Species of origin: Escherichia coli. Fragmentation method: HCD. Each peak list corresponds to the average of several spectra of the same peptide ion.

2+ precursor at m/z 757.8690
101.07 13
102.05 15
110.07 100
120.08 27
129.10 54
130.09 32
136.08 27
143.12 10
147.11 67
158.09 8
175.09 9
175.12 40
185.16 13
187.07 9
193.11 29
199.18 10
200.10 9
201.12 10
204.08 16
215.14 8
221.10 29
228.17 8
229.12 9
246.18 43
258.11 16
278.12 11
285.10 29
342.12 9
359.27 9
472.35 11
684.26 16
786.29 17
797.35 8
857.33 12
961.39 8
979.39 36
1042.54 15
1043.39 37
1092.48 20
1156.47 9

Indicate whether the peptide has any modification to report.
Yes, oxidation on M2 and formylation on T5.

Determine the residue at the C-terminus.
The residue is lysine (K).

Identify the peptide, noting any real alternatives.
HM[+15.9949]GWT[+27.9949]EAADLIVK
Match probability: 0.98
Other candidates: -

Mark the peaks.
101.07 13 unknown
102.05 15 imm(E)
110.07 100 imm(H)
120.08 27 unknown
129.10 54 y1-H2O+
130.09 32 y1-NH3+
136.08 27 unknown
143.12 10 unknown
147.11 67 y1+
158.09 8 unknown
175.09 9 unknown
175.12 40 unknown
185.16 13 unknown
187.07 9 internal AD
193.11 29 unknown
199.18 10 unknown
200.10 9 unknown
201.12 10 internal DL-CO
204.08 16 unknown
215.14 8 unknown
221.10 29 b2-CH4SO+
228.17 8 y2-H2O+
229.12 9 internal DL
246.18 43 y2+
258.11 16 internal AAD
278.12 11 b3-CH4SO+
285.10 29 b2+
342.12 9 b3+
359.27 9 y3+
472.35 11 y4+
684.26 16 unknown
786.29 17 b6+
797.35 8 unknown
857.33 12 b7+
961.39 8 unknown
979.39 36 b9-CH4SO+
1042.54 15 unknown
1043.39 37 b9+
1092.48 20 b10-CH4SO+
1156.47 9 b10+

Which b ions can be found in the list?
b2, b3, b6, b7, b9 and b10.

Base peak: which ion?
You are looking at imm(H) at m/z 110.07, which corresponds to the immonium ion of histidine.

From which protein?
Isocitrate dehydrogenase [NADP] (icd, P08200), residues 366 to 378.